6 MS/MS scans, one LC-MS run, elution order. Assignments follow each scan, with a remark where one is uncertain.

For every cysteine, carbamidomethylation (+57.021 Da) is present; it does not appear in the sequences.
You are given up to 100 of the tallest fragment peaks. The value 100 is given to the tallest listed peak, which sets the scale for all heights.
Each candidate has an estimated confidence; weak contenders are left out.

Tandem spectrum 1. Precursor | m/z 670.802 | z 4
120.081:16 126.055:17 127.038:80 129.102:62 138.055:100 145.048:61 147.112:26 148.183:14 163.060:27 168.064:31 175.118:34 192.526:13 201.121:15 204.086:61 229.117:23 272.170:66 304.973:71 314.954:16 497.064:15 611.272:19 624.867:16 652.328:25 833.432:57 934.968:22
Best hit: unknown

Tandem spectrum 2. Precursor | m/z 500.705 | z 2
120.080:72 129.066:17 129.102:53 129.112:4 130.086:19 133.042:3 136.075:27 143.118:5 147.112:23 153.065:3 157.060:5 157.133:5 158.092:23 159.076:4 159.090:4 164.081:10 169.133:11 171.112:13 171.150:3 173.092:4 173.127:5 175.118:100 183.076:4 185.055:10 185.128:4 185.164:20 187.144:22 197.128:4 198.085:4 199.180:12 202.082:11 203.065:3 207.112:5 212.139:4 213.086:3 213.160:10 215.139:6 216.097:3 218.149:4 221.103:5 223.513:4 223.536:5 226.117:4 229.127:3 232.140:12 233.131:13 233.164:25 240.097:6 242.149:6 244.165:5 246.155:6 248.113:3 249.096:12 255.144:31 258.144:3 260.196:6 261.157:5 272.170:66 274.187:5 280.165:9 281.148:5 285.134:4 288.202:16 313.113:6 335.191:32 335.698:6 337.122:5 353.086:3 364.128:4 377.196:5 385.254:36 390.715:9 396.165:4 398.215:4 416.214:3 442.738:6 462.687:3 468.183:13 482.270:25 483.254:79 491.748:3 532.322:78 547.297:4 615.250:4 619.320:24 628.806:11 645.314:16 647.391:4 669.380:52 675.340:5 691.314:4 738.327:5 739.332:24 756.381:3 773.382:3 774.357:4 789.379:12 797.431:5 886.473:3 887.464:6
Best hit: no confident match

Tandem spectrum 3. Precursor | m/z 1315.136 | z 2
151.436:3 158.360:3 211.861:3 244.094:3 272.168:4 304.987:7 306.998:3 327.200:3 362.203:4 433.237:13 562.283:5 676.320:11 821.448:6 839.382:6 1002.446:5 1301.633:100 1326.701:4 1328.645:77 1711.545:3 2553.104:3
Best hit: no peptide assigned

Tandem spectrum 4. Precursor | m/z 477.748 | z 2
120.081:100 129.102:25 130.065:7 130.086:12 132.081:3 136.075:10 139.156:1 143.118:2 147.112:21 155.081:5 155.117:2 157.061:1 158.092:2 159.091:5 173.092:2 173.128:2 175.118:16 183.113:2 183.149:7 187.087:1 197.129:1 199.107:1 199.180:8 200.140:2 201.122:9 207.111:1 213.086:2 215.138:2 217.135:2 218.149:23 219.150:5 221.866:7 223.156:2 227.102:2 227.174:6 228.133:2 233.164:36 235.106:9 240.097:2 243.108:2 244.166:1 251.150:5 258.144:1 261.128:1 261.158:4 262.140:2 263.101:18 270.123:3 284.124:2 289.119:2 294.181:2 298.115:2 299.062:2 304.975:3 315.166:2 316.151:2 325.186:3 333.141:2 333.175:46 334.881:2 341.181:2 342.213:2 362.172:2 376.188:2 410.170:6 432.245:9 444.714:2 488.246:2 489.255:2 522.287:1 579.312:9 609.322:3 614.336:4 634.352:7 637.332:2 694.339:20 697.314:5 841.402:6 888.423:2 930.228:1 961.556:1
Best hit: no confident match

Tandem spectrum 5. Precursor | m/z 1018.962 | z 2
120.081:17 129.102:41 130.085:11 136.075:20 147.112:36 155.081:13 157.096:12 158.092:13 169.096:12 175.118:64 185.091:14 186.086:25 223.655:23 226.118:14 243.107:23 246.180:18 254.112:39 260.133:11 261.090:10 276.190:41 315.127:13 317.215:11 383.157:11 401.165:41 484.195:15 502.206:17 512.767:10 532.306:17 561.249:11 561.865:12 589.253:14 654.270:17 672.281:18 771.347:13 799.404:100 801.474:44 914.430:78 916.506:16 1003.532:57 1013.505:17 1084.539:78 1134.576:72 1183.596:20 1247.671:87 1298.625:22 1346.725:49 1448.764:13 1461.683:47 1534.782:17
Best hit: unassigned

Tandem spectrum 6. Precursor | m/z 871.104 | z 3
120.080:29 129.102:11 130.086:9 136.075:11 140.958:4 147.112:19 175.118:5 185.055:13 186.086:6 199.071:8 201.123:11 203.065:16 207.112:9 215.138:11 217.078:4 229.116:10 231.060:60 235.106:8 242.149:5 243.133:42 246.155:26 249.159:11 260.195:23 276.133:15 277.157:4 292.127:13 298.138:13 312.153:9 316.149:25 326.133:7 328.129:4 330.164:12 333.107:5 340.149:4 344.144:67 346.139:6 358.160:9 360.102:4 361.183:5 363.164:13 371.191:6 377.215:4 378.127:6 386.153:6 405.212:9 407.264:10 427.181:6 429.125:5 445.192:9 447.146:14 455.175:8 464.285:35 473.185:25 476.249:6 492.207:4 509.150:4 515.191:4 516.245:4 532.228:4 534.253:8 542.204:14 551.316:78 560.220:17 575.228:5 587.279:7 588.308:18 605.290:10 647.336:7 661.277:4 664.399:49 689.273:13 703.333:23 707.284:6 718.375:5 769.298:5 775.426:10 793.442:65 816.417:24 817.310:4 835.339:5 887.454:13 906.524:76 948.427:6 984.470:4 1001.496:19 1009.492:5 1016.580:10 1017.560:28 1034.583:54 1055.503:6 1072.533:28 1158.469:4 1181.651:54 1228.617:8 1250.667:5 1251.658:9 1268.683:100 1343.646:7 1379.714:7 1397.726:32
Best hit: not identified

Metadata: Sampled organism(s): Mus musculus. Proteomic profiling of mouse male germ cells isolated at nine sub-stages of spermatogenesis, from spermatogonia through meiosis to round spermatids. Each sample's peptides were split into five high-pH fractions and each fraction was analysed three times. Recorded for this sample: material: male germ cells; fraction: fraction 2. Enzyme: trypsin. The fragmentation method was HCD, and the measurements were made on Q Exactive HF.